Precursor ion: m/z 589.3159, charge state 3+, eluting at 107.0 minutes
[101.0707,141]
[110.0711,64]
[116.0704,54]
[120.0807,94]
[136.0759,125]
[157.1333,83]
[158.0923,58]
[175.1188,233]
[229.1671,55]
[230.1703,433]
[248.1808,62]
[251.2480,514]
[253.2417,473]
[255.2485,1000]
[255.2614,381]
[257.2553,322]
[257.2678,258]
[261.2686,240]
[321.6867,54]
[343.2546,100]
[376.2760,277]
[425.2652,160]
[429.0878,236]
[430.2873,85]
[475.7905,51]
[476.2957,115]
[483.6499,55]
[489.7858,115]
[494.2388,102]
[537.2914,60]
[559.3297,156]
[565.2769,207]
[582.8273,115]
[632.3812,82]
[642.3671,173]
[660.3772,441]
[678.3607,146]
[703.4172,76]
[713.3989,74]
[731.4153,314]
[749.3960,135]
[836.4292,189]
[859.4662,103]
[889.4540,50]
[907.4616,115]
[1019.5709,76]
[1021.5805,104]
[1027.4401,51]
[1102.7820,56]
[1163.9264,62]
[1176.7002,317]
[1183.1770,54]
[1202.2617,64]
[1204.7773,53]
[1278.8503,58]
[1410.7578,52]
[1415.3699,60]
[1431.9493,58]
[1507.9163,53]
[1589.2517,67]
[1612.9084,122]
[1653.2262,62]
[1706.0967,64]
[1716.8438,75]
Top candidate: (tmt)-LSETAQASAIATSMR
Certainty: secure, 99%
Modifications: a TMT 6/10/11-plex tag on the N-terminus
Formula: C70[13C]4H129N20[15N]O26S
Monoisotopic mass: 1764.9243 Da
Precursor error: +0.9 ppm
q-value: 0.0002
Source protein: Eukaryotic translation initiation factor 6 (EIF6, A0A3Q2D2B4)
Species: Cyprinodon variegatus
Measured neutral mass: 1764.926 Da
Residues the ladder does not order: T12-M14
Ions assigned:
y1: 175.1188
y4: 494.2388
y5: 565.2769
y6: 678.3607
y7: 749.3960
y8: 836.4292
y9: 907.4616
b1: 343.2546
b2: 430.2873
b3: 559.3297
b4: 660.3772
b5: 731.4153
b6: 859.4662
y1-NH3: 158.0923
y9-H2O: 889.4540
b4-H2O: 642.3671
b5-H2O: 713.3989
a4: 632.3812
a5: 703.4172
Q immonium: 101.0707
whole tag: 230.1703

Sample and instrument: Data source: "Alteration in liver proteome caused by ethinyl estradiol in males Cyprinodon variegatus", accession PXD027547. Organism of origin: Cyprinodon variegatus. Conditions of this sample: run type: fraction series; material: liver; sex: male; TMT mix: 5 ethinyl estradiol 100 ng/L pools and 5 solvent control (DMSO) pools; time: 7 days exposure. The protease used was trypsin. Spectra were acquired on LTQ Orbitrap Elite.